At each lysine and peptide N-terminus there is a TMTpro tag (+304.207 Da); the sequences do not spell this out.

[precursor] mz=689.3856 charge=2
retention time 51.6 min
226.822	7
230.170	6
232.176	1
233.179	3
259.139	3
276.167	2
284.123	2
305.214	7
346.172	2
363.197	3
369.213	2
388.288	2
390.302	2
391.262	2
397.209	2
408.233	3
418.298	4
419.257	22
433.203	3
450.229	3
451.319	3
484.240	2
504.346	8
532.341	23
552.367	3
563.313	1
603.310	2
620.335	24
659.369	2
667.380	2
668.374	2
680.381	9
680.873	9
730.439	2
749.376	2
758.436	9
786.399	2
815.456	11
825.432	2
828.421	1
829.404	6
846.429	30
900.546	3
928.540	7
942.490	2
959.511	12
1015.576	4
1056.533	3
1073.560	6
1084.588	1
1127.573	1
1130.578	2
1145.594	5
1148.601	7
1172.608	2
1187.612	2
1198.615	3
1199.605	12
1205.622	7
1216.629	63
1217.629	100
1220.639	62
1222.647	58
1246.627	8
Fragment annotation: y2-NH3 at 259.139, y2 at 276.167, int PEG at 284.123, whole tag at 305.214, y3-NH3 at 346.172, y3 at 363.197, a1 at 391.262, int LPEG at 397.209, b1 at 419.257, y4-NH3 at 433.203, y4 at 450.229, int PEGLS at 484.240, a2 at 504.346, b2 at 532.341, y5 at 563.313, y6-NH3 at 603.310, y6 at 620.335, precursor-H2O²⁺ at 680.381, precursor-NH3²⁺ at 680.873, a4 at 730.439, y7 at 749.376, b4 at 758.436, b5 at 815.456, y8-H2O at 828.421, y8-NH3 at 829.404, y8 at 846.429, a6 at 900.546, b6 at 928.540, y9-NH3 at 942.490, y9 at 959.511, b7 at 1015.576, b8-H2O at 1084.588
Suggested sequence: NLPEGLSSTR
Match probability: 0.99
Molecular formula: C52[13C]7H101N15[15N]2O20
Precursor mass error: -1.3 ppm
Share of listed intensity explained: 36%
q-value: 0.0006
Precursor neutral mass: 1376.757 Da
Order taken from the database: T9-R10

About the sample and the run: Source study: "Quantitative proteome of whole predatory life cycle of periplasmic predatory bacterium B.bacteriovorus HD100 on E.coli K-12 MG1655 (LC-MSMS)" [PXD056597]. The sample derives from Bdellovibrio bacteriovorus HD100. Recorded for this sample: strain: HD100 and K-12 MG1655; material: cell pellet; genotype: wild type; medium: Ca/HEPES buffer. Protein cleavage by trypsin. Acquired on Orbitrap Fusion Lumos.